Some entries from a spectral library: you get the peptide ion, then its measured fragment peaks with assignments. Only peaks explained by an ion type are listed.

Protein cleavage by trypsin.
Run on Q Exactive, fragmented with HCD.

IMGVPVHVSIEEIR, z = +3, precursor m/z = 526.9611
158.092/58 <y1-NH3>
169.133/999 <int. VP-CO>
173.129/40 <int. SI-CO>
175.119/237 <y1>
189.069/85 <int. MG>
197.128/104 <int. VP>
201.123/43 <int. SI>
209.139/185 <int. VH-CO>
217.137/444 <a2>
237.134/213 <int. VH>
245.131/84 <b2>
254.149/58 <int. GVP>
271.175/39 <y2-NH3>
288.203/258 <y2>
302.152/64 <b3>
334.187/163 <int. PVH>
417.244/41 <y3>
433.256/48 <int. VPVH>
491.769/78 <y8^2>
546.290/67 <y4>
589.829/62 <y10^2>
659.372/47 <y5>
746.404/412 <y6>
845.471/342 <y7>
982.531/194 <y8>
1081.604/47 <y9>
1178.650/81 <y10>
P(correct): 0.99

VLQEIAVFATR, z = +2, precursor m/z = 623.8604
120.081/999 <imm F>
143.118/179 <int. AV-CO>
157.133/126 <int. IA-CO>
158.092/133 <y1-NH3>
171.112/87 <int. AV>
175.119/488 <y1>
185.128/116 <int. IA>
185.165/415 <a2>
213.159/132 <b2>
240.098/71 <int. QE-H2O>
242.150/118 <int. LQ>
258.109/160 <int. QE>
341.218/83 <b3>
371.190/90 <int. LQE>
494.272/201 <y4>
593.339/143 <y5>
664.376/339 <y6>
777.462/252 <y7>
906.503/249 <y8>
1034.565/171 <y9>
P(correct): 0.99